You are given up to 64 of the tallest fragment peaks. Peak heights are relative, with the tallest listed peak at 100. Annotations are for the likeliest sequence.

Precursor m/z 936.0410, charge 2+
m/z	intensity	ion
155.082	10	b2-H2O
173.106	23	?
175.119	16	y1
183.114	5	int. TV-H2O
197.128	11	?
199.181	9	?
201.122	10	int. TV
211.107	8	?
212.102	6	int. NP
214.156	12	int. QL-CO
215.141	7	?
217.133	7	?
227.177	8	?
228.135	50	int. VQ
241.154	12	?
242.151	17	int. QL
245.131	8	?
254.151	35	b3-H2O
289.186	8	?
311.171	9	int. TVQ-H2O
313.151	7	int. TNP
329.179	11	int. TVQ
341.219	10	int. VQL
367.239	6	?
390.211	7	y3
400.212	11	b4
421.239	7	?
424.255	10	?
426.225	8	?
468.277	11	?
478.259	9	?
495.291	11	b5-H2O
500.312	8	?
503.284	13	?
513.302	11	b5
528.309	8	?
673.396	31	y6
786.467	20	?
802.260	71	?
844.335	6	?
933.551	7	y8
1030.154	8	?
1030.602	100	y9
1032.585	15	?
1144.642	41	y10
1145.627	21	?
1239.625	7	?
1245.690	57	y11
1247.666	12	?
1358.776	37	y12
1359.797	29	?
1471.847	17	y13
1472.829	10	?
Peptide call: ATVQLLTNPFIGLLTNR (0.99)
PTMs: none
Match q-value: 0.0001
Protein match: Synaptic vesicular amine transporter (Slc18a2, Q8BRU6)
Protein's organism: Mus musculus
Neutral mass: 1870.067 Da

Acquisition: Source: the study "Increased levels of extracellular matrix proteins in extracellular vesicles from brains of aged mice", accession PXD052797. Sample organism: Mus musculus. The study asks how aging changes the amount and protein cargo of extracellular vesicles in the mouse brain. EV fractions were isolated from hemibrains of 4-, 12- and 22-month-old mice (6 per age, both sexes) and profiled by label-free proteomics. The sample: strain: C57BL/6J; material: brain extracellular vesicles. Digest: trypsin. Instrument of acquisition: Q Exactive HF.